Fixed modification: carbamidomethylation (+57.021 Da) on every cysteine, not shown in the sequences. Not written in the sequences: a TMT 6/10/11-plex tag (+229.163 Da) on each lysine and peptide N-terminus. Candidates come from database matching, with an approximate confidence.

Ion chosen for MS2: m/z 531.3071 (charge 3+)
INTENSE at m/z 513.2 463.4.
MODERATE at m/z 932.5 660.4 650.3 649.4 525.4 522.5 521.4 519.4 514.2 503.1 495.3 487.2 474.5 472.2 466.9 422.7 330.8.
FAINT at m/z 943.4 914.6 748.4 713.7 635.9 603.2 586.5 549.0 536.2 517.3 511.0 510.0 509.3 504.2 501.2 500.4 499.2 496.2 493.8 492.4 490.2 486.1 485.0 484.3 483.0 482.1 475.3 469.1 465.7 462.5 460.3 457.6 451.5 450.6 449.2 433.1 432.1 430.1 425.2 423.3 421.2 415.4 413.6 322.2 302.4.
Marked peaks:
y2: 322.2
b4^2: 330.8
y3: 421.2
b6^2: 422.7
b7-H2O^2: 463.4
y8^2: 466.9
b2-H2O or b7^2: 472.2
b2: 490.2
y9^2: 495.3
prec-H2O^3: 525.4
y4: 536.2
y5: 649.4
y5 isotope: 650.3
b4: 660.4
y6: 748.4
y8: 932.5
b7: 943.4
Candidates, best first: {"LM(ox)LGPSVLDVFR": 0.99}
Theoretical neutral mass: 1590.9006 Da
Error: -0.7 ppm
Share of listed intensity explained: 45%
Bonds covered: 8 of 11
Specificity: one end was not made by the enzyme
Order taken from the database: L1-M2, P5-S6, F11-R12

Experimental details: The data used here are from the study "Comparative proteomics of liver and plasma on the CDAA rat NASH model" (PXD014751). In terms of species, the sample is from Rattus norvegicus. Rats were fed a choline-deficient L-amino acid-defined (CDAA) diet with cholesterol to induce NASH or a choline-supplemented (CSAA) control diet, and liver and plasma were profiled by TMT proteomics at 12 weeks to find fibrosis-predictive plasma biomarkers. Healthy and diseased animals were distributed equally across TMT plexes, and the results were integrated with liver RNA-Seq and histology. Digest: trypsin. Recorded with CID fragmentation (instrument: Orbitrap Fusion Lumos). Expect fragment mass errors of up to 0.5 m/z.